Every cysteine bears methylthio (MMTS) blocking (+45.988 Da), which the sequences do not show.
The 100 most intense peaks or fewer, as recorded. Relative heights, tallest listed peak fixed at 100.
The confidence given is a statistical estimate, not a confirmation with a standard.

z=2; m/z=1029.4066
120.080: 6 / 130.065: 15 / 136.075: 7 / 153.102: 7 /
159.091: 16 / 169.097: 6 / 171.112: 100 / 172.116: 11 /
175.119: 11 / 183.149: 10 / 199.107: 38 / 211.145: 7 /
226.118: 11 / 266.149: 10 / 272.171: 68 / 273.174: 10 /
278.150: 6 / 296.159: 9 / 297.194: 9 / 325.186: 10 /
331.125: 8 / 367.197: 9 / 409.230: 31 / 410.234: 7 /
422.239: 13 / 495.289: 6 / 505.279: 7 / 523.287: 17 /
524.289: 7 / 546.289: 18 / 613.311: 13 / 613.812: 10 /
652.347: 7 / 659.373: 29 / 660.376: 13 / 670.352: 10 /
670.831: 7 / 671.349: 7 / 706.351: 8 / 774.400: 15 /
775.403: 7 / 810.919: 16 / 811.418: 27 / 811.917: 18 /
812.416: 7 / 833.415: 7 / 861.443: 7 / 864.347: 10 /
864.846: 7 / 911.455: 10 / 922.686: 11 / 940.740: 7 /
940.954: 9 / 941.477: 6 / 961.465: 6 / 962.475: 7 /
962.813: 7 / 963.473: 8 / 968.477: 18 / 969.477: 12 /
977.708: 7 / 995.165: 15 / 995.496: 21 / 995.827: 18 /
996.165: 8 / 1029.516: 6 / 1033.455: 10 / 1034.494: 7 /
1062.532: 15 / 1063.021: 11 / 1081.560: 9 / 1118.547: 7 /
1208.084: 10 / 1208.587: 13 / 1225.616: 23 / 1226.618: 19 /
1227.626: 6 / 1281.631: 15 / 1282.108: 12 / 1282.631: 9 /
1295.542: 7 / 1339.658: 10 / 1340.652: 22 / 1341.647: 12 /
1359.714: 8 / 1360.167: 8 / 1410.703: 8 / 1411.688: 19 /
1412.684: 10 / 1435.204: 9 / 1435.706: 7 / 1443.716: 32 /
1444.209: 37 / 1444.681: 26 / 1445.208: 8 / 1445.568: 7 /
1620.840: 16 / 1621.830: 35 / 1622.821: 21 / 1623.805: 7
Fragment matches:
175.119	y1 +R
1033.455	y8
1295.542	y10 +CI
864.347	y14(2+)
331.125	b3 +SQD
864.846	y14(2+) M+1
Peptide call: SQDPSVCCIQETHLTCR (highly likely, 90%)
Mods: only the fixed ones; Formula: C79H132N24O28S6; Cleavages seen: 4 of 16; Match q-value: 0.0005; Protein: LINE-1 retrotransposable element ORF2 protein (O00370); Residues: 33-49; Taxon: Homo sapiens; Residues whose order the peaks leave open: S1-D3, P4-C7, C8-I9, Q10-C16

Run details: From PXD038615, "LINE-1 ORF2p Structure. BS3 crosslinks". The sample was obtained from Homo sapiens. Digestion was done with trypsin. These are HCD spectra acquired on Orbitrap Exploris 480.